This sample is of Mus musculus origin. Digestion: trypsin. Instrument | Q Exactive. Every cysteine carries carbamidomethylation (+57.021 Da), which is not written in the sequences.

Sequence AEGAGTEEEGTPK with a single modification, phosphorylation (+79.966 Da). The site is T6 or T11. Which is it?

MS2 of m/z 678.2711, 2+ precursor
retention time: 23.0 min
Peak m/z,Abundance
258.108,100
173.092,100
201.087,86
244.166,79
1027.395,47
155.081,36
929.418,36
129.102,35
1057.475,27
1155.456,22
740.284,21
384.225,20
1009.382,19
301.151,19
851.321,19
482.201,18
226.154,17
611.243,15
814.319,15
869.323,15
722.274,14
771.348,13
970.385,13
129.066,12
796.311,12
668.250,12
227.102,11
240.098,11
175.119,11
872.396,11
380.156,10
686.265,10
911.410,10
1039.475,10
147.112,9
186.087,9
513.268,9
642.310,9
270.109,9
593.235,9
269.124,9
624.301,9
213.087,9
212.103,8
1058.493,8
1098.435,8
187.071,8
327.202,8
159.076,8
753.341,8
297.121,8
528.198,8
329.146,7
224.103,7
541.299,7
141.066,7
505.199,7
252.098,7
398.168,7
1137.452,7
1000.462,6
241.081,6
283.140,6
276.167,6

It is T11, and not T6, that fits y4 at 482.201, y5 at 611.243 and y6 at 740.284. Modification site T11, peptide AEGAGTEEEGT[+79.9663]PK.

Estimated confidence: firm
Ions assigned: 147.112 y1; 244.166 y2; 482.201 y4; 611.243 y5; 740.284 y6; 869.323 y7; 970.385 y8; 1027.395 y9; 1098.435 y10; 1155.456 y11; 201.087 b2; 258.108 b3; 329.146 b4; 129.102 y1-H2O; 226.154 y2-H2O; 327.202 y3-H3PO4; 384.225 y4-H3PO4; 513.268 y5-H3PO4; 593.235 y5-H2O; 642.310 y6-H3PO4; 722.274 y6-H2O; 771.348 y7-H3PO4; 851.321 y7-H2O; 872.396 y8-H3PO4; 929.418 y9-H3PO4; 1009.382 y9-H2O; 505.199 y9-H2O²⁺; 1000.462 y10-H3PO4; 1057.475 y11-H3PO4; 1137.452 y11-H2O; 240.098 b3-H2O; 173.092 a2; 301.151 a4; 129.066 internal GA; 141.066 internal GT-H2O; 159.076 internal GT; 186.087 internal GAG; 187.071 internal EG